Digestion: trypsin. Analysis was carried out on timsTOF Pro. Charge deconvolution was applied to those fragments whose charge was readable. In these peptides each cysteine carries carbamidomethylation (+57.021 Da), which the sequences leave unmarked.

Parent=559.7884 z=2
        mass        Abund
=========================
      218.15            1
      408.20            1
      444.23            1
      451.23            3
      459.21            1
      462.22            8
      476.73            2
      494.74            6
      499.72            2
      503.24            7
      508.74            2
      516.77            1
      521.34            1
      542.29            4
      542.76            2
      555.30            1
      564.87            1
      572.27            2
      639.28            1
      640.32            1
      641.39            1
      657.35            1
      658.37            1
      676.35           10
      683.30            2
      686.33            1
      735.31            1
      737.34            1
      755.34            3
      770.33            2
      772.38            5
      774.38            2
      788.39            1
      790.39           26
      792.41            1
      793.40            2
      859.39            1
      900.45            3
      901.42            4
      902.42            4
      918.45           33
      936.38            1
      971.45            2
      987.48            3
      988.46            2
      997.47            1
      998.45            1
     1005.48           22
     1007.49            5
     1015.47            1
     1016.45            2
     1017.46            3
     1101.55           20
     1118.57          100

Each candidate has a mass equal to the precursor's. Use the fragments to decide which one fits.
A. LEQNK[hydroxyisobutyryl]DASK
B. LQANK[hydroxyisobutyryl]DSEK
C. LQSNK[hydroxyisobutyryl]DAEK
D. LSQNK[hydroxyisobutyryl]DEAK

Selected: D, LSQNK[hydroxyisobutyryl]DEAK. Counting the matched b and y ions gives 2 for A, 2 for B, 7 for C and 10 for D.

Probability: 0.90
Marked peaks:
1118.57,precursor
918.45,y7
790.39,y6
1005.48,y8
676.35,y5
462.22,y4
503.24,y8^2
494.74,y8-NH3^2
772.38,b6
901.42,b7
900.45,y7-H2O
987.48,y8-H2O
988.46,y8-NH3
640.32,b5-NH3
657.35,b5
218.15,y2